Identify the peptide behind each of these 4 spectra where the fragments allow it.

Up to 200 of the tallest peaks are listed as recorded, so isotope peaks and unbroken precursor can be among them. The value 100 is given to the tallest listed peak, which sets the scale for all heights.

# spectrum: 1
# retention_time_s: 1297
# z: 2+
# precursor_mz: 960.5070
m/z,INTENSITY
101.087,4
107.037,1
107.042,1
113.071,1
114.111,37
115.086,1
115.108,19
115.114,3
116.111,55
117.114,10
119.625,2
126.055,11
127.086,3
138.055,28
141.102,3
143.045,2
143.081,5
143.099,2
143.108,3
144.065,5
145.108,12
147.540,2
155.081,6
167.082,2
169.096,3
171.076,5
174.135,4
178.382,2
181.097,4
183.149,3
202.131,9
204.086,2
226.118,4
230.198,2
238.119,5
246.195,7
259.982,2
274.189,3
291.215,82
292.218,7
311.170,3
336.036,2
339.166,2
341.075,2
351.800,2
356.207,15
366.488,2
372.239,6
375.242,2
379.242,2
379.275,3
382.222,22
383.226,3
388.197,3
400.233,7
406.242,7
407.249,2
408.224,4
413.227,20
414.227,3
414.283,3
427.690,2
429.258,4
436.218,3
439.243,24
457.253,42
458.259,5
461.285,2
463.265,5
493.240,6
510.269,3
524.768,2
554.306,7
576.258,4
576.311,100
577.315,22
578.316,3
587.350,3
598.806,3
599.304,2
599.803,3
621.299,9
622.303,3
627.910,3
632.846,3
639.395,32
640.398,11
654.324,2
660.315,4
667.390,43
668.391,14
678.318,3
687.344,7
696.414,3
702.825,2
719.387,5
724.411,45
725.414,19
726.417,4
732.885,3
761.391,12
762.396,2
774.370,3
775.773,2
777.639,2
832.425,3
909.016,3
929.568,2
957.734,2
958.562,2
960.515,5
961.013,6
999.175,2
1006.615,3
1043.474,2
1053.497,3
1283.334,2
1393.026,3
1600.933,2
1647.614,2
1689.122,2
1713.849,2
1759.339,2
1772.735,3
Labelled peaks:
- y1, 291.22
- y2, 406.24
- y3, 463.27
- y4, 576.31
- y6, 761.39
- y7, 832.43
- y11^2, 598.81
- b1, 202.13
- b3, 400.23
- b4, 457.25
- b5, 554.31
- b6, 667.39
- b7, 724.41
- y1-17, 274.19
- y5-17, 687.34
- b3-18, 382.22
- b4-18, 439.24
- a1, 174.14
- a3, 372.24
- a4, 429.26
- a6, 639.40
- a7, 696.41
- int GP-28, 127.09
- int PA-28, 141.10
- int P(+15.99)G-28, 143.08
- int GP, 155.08
- int PA, 169.10
- int P(+15.99)G, 171.08
- int GPA, 226.12
- int P(+15.99)GPA, 339.17
- int PP(+15.99)GPA, 436.22
- int PP(+15.99)GPAG, 493.24
- intact tag, 145.11
- reporter, 114.11
- reporter, 115.11
- reporter, 115.11
- reporter, 116.11
- reporter, 117.11
- y1 13C, 292.22
- b3-18 13C, 383.23
- y2 13C, 407.25
- b4 13C, 458.26
- y4 13C, 577.32
- y4 13C2, 578.32
- y11^2 13C, 599.30
- y11^2 13C2, 599.80
- a6 13C, 640.40
- b6 13C, 668.39
- b7 13C, 725.41
- b7 13C2, 726.42
- y6 13C, 762.40
Suggested sequence: (+144.10)-GPTGPIGPP(+15.99)GPAGQP(+15.99)GDK(+144.10)
Assignment confidence: 65%
Lower-ranked matches: n/a

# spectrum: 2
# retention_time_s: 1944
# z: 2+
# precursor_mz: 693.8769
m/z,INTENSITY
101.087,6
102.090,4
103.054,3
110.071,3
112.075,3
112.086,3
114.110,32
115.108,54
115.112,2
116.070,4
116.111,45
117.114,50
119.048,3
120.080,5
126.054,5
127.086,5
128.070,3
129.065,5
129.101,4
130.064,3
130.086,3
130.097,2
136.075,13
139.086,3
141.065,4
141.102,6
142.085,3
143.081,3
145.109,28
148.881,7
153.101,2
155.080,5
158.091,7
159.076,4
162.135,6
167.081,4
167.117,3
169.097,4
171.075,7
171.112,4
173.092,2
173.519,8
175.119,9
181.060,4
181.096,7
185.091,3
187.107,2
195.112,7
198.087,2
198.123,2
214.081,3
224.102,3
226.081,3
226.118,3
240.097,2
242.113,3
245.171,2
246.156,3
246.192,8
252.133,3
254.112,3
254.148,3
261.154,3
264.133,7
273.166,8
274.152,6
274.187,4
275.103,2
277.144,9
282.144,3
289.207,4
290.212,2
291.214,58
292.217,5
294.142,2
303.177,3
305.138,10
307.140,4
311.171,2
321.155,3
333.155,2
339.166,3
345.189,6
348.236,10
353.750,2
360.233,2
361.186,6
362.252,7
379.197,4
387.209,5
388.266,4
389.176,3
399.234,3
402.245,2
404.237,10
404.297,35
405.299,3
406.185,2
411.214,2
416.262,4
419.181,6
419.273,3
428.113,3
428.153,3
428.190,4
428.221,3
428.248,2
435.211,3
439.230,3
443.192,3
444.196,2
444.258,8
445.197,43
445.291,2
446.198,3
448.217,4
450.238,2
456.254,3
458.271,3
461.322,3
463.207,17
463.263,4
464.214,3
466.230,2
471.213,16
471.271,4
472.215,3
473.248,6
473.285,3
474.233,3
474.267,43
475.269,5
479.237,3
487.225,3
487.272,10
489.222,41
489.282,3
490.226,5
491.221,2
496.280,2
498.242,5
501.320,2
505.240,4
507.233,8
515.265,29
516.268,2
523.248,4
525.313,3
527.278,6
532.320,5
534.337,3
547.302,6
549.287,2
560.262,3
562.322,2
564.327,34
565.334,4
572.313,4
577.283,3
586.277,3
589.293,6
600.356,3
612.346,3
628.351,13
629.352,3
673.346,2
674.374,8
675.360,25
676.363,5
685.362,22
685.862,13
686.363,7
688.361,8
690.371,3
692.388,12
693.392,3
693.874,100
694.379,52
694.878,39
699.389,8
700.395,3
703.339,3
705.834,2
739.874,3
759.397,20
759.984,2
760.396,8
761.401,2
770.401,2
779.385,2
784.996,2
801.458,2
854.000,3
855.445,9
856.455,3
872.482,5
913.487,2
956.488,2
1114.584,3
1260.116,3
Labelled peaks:
- y1, 175.12
- y3, 474.27
- y4, 589.29
- y5, 688.36
- y6, 759.40
- y7, 872.48
- y9, 1114.58
- b1, 273.17
- b2, 387.21
- b3, 515.27
- b4, 628.35
- b5, 699.39
- b7, 913.49
- y1-17, 158.09
- y3-18, 456.25
- y9-17^2, 549.29
- b3-17, 498.24
- a1, 245.17
- a3, 487.27
- a4, 600.36
- precursor-17^2, 685.36
- precursor^2, 693.87
- imm(R-17), 112.09
- intact tag, 145.11
- reporter, 114.11
- reporter, 115.11
- reporter, 115.11
- reporter, 116.11
- reporter, 117.11
- y3 13C, 475.27
- b3 13C, 516.27
- b4 13C, 629.35
- precursor-17^2 13C, 685.86
- precursor-17^2 13C2, 686.36
- precursor^2 13C, 694.38
- precursor^2 13C2, 694.88
- b5 13C, 700.40
- y6 13C, 760.40
- y6 13C2, 761.40
Suggested sequence: (+144.10)-QNQIAVDE(+57.02)IR
Assignment confidence: 70%
Lower-ranked matches: n/a

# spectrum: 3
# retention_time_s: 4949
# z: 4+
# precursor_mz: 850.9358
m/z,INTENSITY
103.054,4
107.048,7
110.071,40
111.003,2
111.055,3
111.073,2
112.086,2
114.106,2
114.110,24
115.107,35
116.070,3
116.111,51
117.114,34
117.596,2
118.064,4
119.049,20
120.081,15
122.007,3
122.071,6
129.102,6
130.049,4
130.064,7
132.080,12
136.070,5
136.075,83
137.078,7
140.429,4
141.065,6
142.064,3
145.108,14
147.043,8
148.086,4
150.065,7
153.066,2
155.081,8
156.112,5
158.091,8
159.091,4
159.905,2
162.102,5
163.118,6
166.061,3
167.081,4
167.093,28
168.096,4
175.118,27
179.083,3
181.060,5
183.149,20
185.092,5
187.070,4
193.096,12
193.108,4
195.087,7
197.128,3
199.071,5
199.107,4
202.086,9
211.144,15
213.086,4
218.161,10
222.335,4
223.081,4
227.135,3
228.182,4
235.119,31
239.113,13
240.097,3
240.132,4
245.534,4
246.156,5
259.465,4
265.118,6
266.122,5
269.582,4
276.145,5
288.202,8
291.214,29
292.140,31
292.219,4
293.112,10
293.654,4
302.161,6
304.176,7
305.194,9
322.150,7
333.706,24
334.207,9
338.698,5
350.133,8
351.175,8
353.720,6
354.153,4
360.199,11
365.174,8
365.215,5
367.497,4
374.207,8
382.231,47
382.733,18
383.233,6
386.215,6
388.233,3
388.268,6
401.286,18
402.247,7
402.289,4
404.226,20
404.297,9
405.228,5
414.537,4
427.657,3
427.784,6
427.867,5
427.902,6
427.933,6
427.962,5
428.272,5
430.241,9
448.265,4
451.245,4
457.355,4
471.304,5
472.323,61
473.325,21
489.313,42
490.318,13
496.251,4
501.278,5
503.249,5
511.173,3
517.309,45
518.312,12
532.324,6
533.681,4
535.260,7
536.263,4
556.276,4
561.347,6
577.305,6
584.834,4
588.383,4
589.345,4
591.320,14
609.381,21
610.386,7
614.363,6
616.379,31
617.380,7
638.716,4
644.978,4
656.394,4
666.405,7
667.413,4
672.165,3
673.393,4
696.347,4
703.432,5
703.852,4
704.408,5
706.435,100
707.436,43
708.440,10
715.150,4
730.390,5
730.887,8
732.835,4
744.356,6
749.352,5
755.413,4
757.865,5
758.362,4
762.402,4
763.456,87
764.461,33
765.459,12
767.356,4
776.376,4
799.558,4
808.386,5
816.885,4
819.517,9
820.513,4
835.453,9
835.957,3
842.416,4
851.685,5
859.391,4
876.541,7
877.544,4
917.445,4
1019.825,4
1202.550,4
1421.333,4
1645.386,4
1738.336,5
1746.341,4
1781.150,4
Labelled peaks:
- y1, 175.12
- y2, 288.20
- y3, 401.29
- y4, 472.32
- y5, 666.41
- y5^2, 333.71
- y6, 763.46
- y6^2, 382.23
- y7, 876.54
- y12^2, 730.39
- y14^2, 835.45
- y20^3, 755.41
- b1, 246.16
- b3, 404.23
- b4, 517.31
- b5, 616.38
- b15^2, 816.89
- y1-17, 158.09
- b3-18, 386.22
- a1, 218.16
- a4, 489.31
- a5, 588.38
- int PI-28, 183.15
- int EG, 187.07
- int VP, 197.13
- int PI, 211.14
- int TH, 239.11
- int YE-28, 265.12
- int H(+57.02)A, 266.12
- int PH(+57.02), 292.14
- int YE, 293.11
- int YEG, 350.13
- int PIY, 374.21
- int PIYE, 503.25
- int PH(+57.02)AIL, 589.35
- imm(H), 110.07
- imm(R-17), 112.09
- imm(Y), 136.08
- intact tag, 145.11
- reporter, 114.11
- reporter, 114.11
- reporter, 115.11
- reporter, 116.11
- reporter, 117.11
- imm(H) 13C, 111.07
- imm(Y) 13C, 137.08
- y5^2 13C, 334.21
- y6^2 13C, 382.73
- y6^2 13C2, 383.23
- y3 13C, 402.29
- b3 13C, 405.23
- y4 13C, 473.33
- a4 13C, 490.32
- b4 13C, 518.31
- b5 13C, 617.38
- y5 13C, 667.41
- y12^2 13C, 730.89
- y6 13C, 764.46
- y6 13C2, 765.46
- y14^2 13C, 835.96
- y7 13C, 877.54
Suggested sequence: (+144.10)-TTGIVM(+15.99)DSGDGVTHTVPIYEGYALPH(+57.02)AILR
Assignment confidence: 30%
Lower-ranked matches: n/a

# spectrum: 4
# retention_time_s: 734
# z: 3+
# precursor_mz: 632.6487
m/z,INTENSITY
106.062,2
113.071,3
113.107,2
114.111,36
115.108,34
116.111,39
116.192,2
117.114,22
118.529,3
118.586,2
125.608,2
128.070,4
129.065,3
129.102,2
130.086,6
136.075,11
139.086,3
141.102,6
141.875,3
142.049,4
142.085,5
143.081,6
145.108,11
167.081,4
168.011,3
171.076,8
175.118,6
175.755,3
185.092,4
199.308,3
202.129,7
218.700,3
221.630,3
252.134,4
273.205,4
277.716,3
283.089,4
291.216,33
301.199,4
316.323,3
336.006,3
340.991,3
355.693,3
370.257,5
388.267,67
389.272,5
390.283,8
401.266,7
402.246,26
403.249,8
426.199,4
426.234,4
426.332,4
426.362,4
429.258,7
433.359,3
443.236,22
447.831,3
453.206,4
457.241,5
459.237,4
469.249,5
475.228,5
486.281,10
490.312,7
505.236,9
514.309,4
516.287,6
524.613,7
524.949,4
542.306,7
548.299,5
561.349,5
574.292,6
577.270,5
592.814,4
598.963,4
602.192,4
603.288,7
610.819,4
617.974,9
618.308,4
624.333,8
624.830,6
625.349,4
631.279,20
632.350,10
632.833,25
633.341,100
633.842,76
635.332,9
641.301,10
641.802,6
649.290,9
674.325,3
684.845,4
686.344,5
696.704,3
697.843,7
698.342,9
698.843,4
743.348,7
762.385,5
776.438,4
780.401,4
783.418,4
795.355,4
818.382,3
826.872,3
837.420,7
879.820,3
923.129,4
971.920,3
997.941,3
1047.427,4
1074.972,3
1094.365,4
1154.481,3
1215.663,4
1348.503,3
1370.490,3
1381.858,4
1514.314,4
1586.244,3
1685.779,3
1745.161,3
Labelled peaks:
- y1, 291.22
- y3, 490.31
- y4, 561.35
- y6, 776.44
- b3, 475.23
- b4, 603.29
- b5, 674.33
- y1-18, 273.21
- y2-18, 401.27
- y2-17, 402.25
- reporter, 114.11
- reporter, 115.11
- reporter, 116.11
- reporter, 117.11
- y2-17 13C, 403.25
Suggested sequence: (+144.10)-NTDQATMPDNTAAQK(+144.10) selected as M+2
Assignment confidence: 99%
Lower-ranked matches: n/a

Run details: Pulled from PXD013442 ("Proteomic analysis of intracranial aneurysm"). Origin (species): Homo sapiens. The study examines the proteomic basis of intracranial aneurysm formation, rupture and subsequent cerebral vasospasm. Pooled brain vessel tissue and serum from three patient subgroups with intracranial aneurysm and a control group without cerebrovascular disorder were compared by iTRAQ labelling, with each run holding all four groups. Sample details: material: brain vessel tissue; groups in itraq mix: control and three intracranial aneurysm subgroups (pooled). Cleavage enzyme: trypsin. The spectra come from LTQ Orbitrap, and fragmentation was by HCD.